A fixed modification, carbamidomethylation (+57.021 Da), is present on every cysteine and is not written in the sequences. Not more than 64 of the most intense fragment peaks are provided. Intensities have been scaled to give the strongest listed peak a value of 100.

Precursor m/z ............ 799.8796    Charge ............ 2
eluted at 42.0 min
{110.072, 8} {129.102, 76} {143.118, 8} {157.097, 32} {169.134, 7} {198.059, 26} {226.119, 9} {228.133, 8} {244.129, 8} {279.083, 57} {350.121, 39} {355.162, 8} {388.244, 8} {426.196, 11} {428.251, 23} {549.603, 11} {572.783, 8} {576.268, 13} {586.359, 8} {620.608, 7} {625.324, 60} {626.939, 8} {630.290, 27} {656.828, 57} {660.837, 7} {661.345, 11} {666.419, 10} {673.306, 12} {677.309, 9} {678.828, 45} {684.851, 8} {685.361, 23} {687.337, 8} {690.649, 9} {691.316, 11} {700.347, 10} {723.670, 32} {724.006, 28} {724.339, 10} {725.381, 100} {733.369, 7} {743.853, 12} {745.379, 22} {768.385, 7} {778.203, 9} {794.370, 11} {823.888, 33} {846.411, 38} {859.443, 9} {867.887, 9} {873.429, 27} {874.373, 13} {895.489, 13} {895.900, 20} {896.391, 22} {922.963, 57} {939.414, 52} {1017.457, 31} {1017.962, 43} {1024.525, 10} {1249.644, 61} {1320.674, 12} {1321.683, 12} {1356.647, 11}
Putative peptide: MM(+15.99)APQEAVPAEPSPK
Chance of being right: 0.55
Not ruled out: M(+15.99)MAPQEAVPAEPSPK (prob. 0.35)
From protein: Zinc finger protein 574 (ZNF574, Q6ZN55) | Protein's organism: Homo sapiens
Annotated peaks for the leading candidate:
129.102,y1-H2O
279.083,b2
350.121,b3
355.162,internal-PQE
426.196,internal-APQE
428.251,y4
625.324,y12++
660.837,y13++
725.381,y7
874.373,b8
895.489,y9
1024.525,y10
1249.644,y12
1320.674,y13
1321.683,y13 isotope

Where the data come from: Organism of origin: Homo sapiens. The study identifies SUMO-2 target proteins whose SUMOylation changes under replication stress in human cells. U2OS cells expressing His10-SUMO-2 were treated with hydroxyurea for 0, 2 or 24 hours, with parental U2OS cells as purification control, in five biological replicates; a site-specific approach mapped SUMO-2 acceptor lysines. Conditions of this sample: strain: U2OS; treatment: hydroxyurea; time: 2 h; extract: His10-SUMO-2 conjugate purification (denaturing). Digestion protease: trypsin. Fragmentation was carried out by HCD.